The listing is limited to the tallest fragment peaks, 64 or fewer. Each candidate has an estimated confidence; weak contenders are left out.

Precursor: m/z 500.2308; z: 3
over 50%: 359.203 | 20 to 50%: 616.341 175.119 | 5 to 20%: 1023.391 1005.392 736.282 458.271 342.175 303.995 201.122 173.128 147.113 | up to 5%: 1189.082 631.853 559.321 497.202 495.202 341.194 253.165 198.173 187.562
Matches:
1. EEHTQEEGTVPSR: 0.99
Modifications: none | Theoretical neutral mass: 1497.6696 Da | Intensity explained: 84% | Bonds covered: 6 of 12 | Protein: ETS translocation variant 3 (ETV3, P41162) | Residues: 401-413 | Species: Homo sapiens | Residues whose order the peaks leave open: E1-T4, Q5-E7, P11-S12
Ion assignments:
173.128 → internal TV-28
175.119 → y1
201.122 → internal TV
341.194 → y3-18
342.175 → y3-17
359.203 → y3
458.271 → y4
497.202 → b4
559.321 → y5
616.341 → y6
736.282 → b6-18
1023.391 → b9-18

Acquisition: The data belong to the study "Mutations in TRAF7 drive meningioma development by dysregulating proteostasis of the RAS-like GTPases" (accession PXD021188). The sample under study is from Homo sapiens. For digestion, trypsin was used. The spectra were recorded on Q Exactive HF.